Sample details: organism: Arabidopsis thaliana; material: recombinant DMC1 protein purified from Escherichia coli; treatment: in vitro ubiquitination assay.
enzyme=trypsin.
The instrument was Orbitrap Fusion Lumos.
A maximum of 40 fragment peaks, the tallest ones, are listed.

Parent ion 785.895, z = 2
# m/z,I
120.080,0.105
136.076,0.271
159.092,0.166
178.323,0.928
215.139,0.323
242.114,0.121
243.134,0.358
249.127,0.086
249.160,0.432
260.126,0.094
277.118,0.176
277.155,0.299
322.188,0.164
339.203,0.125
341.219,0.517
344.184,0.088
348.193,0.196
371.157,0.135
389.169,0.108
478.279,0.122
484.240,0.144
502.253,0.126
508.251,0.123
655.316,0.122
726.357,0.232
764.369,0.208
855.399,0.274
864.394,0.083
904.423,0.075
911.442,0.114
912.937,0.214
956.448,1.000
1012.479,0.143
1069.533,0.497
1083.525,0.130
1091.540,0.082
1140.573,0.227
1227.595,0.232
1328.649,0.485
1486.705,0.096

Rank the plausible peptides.
1. IETSAITEAFGEFR | 99%

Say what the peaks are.
120.080 (immonium F), 215.139 (a2), 242.114 (int. TSA-H2O), 243.134 (b2), 260.126 (int. TSA), 277.118 (int. EF), 322.188 (y2), 344.184 (b3), 389.169 (int. ETSA), 484.240 (b5-H2O), 502.253 (b5), 508.251 (y4), 655.316 (y5), 726.357 (y6), 855.399 (y7), 956.448 (y8), 1069.533 (y9), 1140.573 (y10), 1227.595 (y11), 1328.649 (y12)

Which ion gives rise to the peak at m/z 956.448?
Assignment for m/z 956.448: y8, i.e. the last 8 residues (TEAFGEFR), charge 1+.

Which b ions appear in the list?
b2, b3 and b5.

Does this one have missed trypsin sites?
No missed cleavages.

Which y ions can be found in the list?
y2, y4, y5, y6, y7, y8, y9, y10, y11 and y12.